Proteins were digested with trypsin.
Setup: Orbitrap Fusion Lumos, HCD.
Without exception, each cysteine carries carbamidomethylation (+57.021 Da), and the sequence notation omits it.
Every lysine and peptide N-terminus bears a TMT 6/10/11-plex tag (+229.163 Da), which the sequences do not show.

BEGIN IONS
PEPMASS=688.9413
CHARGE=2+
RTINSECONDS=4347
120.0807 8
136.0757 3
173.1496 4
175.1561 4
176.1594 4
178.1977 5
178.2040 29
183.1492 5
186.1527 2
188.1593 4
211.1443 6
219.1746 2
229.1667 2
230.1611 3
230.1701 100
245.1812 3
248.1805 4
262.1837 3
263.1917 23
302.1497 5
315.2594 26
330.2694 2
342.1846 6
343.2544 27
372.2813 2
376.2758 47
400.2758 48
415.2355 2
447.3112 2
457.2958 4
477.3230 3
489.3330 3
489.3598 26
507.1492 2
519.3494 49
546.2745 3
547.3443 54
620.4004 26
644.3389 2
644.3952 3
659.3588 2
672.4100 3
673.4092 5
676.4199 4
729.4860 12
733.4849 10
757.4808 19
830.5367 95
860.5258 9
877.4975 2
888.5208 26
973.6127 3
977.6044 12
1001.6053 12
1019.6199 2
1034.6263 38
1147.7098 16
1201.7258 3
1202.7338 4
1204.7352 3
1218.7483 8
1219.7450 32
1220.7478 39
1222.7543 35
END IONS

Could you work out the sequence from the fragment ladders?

The precursor m/z of 688.9413 at charge 2+ translates to a neutral mass of 1375.868 Da.

Reading from the C-terminal end, the y series starts at water plus a proton (19.018):
y1 376.2758: +357.2580 = K(+229.16)
y2 489.3598: +113.0840 = L/I
y3 620.4004: +131.0406 = M
y4 733.4849: +113.0845 = L/I
y5 830.5367: +97.0518 = P
y6 977.6044: +147.0677 = F
y7 1034.6263: +57.0219 = G
MH+ exceeds the last y ion by 342.25, corresponding to L/I with the terminal +229.16

Stepping through the b ions from the N-terminus, beginning from a proton (1.007):
b1 343.2544: +342.2471 = L/I with the terminal +229.16
b2 400.2758: +57.0214 = G
b3 547.3443: +147.0685 = F
b4 644.3952: +97.0509 = P
b5 757.4808: +113.0856 = L/I
b6 888.5208: +131.0400 = M
b7 1001.6053: +113.0845 = L/I
The whole peptide (MH+ - H2O) lies 357.26 above the last b ion, matching K(+229.16)

The match is the peptide IGFPLMIK. Its calculated mass is 1375.867 Da. Note that the steps do not separate L from I.

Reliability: 99%
Annotated peaks: 230.1701 is tag ion, 830.5367 is y5, 547.3443 is b3, 519.3494 is a3, 400.2758 is b2, 376.2758 is y1, 1034.6263 is y7, 343.2544 is b1, 315.2594 is a1, 888.5208 is b6, 489.3598 is y2, 620.4004 is y3, 757.4808 is b5, 729.4860 is a5, 1001.6053 is b7, 977.6044 is y6, 733.4849 is y4, 860.5258 is a6, 120.0807 is immonium F, 211.1443 is internal PL, 342.1846 is internal PLM, 302.1497 is internal GFP, 183.1492 is internal PL-CO, 644.3952 is b4, 973.6127 is a7, 372.2813 is a2, 415.2355 is internal GFPL